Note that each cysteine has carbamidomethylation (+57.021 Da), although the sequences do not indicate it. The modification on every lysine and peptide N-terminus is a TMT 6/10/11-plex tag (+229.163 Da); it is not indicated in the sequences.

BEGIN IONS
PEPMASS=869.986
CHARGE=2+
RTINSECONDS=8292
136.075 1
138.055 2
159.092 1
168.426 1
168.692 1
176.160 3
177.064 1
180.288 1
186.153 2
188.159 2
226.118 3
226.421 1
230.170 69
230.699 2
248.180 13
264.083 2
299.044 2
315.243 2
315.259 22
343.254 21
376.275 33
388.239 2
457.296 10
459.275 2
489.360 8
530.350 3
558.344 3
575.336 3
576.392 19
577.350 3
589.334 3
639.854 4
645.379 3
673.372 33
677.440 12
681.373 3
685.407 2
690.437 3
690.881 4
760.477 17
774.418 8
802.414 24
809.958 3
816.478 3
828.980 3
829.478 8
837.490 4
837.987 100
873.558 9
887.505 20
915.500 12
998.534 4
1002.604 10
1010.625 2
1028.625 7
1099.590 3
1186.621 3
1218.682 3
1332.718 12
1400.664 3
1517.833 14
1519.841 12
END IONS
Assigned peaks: y1 = 376.275 | y2 = 489.360 | y3 = 576.392 | y4 = 677.440 | b1 = 343.254 | b2 = 457.296 | b3 = 558.344 | b4 = 673.372 | b5 = 802.414 | b6 = 915.500 | y5-CH4SO = 760.477 | y6-CH4SO = 873.558 | y7-CH4SO = 1002.604 | y9-CH4SO = 1218.682 | y10-CH4SO = 1332.718 | b7-CH4SO = 998.534 | b8-CH4SO = 1099.590 | b9-CH4SO = 1186.621 | a1 = 315.259 | a3 = 530.350 | a4 = 645.379 | a5 = 774.418 | a6 = 887.505 | precursor-CH4SO++ = 837.987 | tag ion = 230.170
Assignment: INTDEIM(ox)TSLK (99%)
Modified residues: oxidation on M7
Monoisotopic mass: 1737.9588 Da
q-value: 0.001
From protein: Collagen alpha-1(III) chain (COL3A1, P02461)
Species: Homo sapiens
Measured neutral mass: 1737.957 Da

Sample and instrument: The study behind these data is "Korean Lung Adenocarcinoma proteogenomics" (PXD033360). Sample: Homo sapiens. Sample details: material: lung tissue; clinical group: never-smoker lung adenocarcinoma without EGFR or ALK alteration; extract: tryptic peptides, high-pH reversed-phase fraction, global proteome; fraction: 5. Enzymatic digestion was performed using trypsin. The mass spectrometer used was Q Exactive, with HCD as the fragmentation method.